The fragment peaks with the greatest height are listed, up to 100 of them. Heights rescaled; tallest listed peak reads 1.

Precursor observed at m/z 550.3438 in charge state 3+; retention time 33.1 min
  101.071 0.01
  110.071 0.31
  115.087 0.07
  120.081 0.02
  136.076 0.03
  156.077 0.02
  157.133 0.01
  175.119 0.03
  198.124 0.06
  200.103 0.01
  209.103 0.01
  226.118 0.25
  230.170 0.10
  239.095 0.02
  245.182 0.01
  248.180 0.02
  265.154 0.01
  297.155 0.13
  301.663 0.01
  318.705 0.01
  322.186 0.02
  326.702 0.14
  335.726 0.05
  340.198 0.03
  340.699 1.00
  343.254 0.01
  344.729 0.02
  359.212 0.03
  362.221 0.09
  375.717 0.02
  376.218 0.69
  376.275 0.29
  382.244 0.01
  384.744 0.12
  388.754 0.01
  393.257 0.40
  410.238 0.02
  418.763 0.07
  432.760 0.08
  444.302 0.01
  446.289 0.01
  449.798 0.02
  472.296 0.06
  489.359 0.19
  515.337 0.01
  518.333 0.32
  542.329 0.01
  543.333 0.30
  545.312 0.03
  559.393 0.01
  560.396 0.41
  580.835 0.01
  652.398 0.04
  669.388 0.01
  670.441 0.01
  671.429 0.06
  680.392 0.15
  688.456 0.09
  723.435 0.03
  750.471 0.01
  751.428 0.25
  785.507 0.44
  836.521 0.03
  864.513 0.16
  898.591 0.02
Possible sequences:
  [TMT6plex]-EIAHALPQALK[TMT6plex]: 0.99
Molecular formula: C70[13C]8H131N17[15N]2O19 | Monoisotopic mass: 1648.0078 Da | Mass error: +1.1 ppm | Bonds covered: 10 of 10
Fragment ions: immonium Q at 101.071; immonium H at 110.071; internal PQ-CO at 198.124; internal QA at 200.103; internal AH at 209.103; internal PQ at 226.118; tag ion at 230.170; y2++ at 245.182; internal PQA at 297.155; internal IAH at 322.186; b4++ at 340.699; y4++ at 344.729; b1 at 359.212; b5++ at 376.218; y1 at 376.275; y5-NH3++ at 384.744; y5++ at 393.257; internal ALPQ at 410.238; b6++ at 432.760; a2 at 444.302; y6++ at 449.798; b2 at 472.296; y2 at 489.359; a3 at 515.337; b3 at 543.333; b8++ at 545.312; y3 at 560.396; b9++ at 580.835; a4 at 652.398; y4-H2O at 670.441; y4-NH3 at 671.429; b4 at 680.392; y4 at 688.456; a5 at 723.435; b5 at 751.428; y5 at 785.507; a6 at 836.521; b6 at 864.513; y6 at 898.591

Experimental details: This one is from Oceanidesulfovibrio marinus. Sample conditions: run type: fraction series; strain: CS1; material: cells. The proteins underwent trypsin digestion. How were the spectra acquired? On Q Exactive Plus, using HCD.